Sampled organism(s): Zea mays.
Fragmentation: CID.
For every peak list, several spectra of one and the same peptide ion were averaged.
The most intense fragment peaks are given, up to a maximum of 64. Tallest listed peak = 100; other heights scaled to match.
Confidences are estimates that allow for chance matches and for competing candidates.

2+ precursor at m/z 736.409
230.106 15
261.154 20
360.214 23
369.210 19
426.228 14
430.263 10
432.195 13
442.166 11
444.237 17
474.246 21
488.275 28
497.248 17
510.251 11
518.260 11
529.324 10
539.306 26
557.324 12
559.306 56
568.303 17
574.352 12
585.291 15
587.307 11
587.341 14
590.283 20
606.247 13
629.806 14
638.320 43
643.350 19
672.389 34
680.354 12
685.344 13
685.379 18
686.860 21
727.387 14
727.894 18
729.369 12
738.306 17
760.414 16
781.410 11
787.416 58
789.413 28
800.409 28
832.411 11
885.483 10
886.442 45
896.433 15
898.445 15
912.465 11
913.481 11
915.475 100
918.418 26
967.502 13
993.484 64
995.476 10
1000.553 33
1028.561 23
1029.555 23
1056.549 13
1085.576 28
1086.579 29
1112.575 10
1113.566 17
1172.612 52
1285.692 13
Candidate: VSLSGLQDIAGAVNK, 99%
Theoretical neutral mass: 1470.8042 Da
Matched intensity: 55%
Bonds covered: 12 of 14
Residues whose order the peaks leave open: G11-A12, N14-K15
Peak labels: 261.154 (y(2) +NK), 360.214 (y(3) +V), 488.275 (y(5) +GA), 559.306 (y(6) +A), 672.389 (y(7) +I), 787.416 (y(8) +D), 915.475 (y(9) +Q), 1028.561 (y(10) +L), 1085.576 (y(11) +G), 1172.612 (y(12) +S), 1285.692 (y(13) +L), 643.350 (y(13)^2), 686.860 (y(14)^2 +S), 444.237 (b(5)), 557.324 (b(6) +L), 685.379 (b(7) +Q), 800.409 (b(8) +D), 913.481 (b(9) +I), 1112.575 (b(12) +AGA), 898.445 (y(9)-NH3), 369.210 (b(4)-H2O), 426.228 (b(5)-H2O), 539.306 (b(6)-H2O), 967.502 (b(10)-NH3), 529.324 (a(6)), 885.483 (a(9)), 727.387 (precursor-H2O^2), 727.894 (precursor-NH3^2), 1029.555 (y(10) 13C), 1086.579 (y(11) 13C)